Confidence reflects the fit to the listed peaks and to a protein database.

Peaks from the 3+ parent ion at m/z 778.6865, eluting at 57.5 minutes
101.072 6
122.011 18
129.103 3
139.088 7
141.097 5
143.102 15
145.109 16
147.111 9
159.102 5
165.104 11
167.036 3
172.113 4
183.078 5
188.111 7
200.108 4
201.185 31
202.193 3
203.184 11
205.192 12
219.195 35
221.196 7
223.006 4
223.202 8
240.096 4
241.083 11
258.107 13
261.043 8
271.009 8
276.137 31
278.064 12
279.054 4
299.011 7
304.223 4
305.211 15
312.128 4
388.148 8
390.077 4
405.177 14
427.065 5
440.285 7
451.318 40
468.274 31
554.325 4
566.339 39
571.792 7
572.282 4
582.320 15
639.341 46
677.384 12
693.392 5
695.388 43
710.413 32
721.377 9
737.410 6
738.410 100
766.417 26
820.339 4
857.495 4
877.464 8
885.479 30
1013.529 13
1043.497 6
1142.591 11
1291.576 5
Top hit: (itraq8)-YNGVFQEC(mmts)C(mmts)QAEDK(itraq8)
Conf.: 99%
Not ruled out: none
Chemical formula: C84[13C]14H152N24[15N]2O31S4
Mass error: -1.4 ppm
Intensity explained: 64%
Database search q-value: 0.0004
Organism: Bos taurus
Order not shown by the fragments: C9-Q10
Ion assignments:
m/z 101.072: immonium Q
m/z 240.096: int QE-H2O
m/z 258.107: int QE
m/z 276.137: int FQ
m/z 278.064: int C(mmts)Q
m/z 305.211: intact tag
m/z 405.177: int FQE
m/z 440.285: a1
m/z 451.318: y1
m/z 468.274: b1
m/z 554.325: a2
m/z 566.339: y2
m/z 582.320: b2
m/z 639.341: b3
m/z 677.384: y3-H2O
m/z 695.388: y3
m/z 710.413: a4
m/z 721.377: b4-NH3
m/z 738.410: b4
m/z 766.417: y4
m/z 877.464: y5-NH3
m/z 885.479: b5
m/z 1013.529: b6
m/z 1142.591: b7
m/z 1291.576: b8

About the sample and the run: The sample was obtained from Homo sapiens. Recorded for this sample: strain: Calu-3; material: cells. The protein sample was treated with trypsin for digestion. The experiment used TripleTOF 5600 as its mass spectrometer.